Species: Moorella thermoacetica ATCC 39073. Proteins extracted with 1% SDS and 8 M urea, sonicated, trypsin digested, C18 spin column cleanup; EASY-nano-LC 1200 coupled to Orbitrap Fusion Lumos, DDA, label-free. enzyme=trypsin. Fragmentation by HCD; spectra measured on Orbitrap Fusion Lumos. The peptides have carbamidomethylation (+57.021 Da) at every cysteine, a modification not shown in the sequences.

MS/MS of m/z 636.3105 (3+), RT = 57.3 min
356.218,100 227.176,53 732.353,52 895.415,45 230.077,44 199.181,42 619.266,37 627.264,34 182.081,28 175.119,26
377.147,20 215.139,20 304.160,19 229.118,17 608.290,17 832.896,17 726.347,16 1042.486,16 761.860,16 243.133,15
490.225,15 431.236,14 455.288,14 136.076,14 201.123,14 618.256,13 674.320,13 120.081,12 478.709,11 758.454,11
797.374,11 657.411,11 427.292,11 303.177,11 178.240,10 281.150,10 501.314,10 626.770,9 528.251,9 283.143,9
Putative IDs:
1. ELAAAGVEVVYDDRDER (0.90)
Formula: C80H127N23O31
Monoisotopic mass: 1905.9068 Da
Mass error: +1.5 ppm
Explained intensity: 18%
Measured neutral mass: 1905.910 Da
Assignments: 136.076 -> Imm-Y | 175.119 -> y1 | 215.139 -> a2 | 243.133 -> b2 | 304.160 -> y2 | 726.347 -> y12^2 | 761.860 -> y13^2 | 797.374 -> y14^2 | 832.896 -> y15^2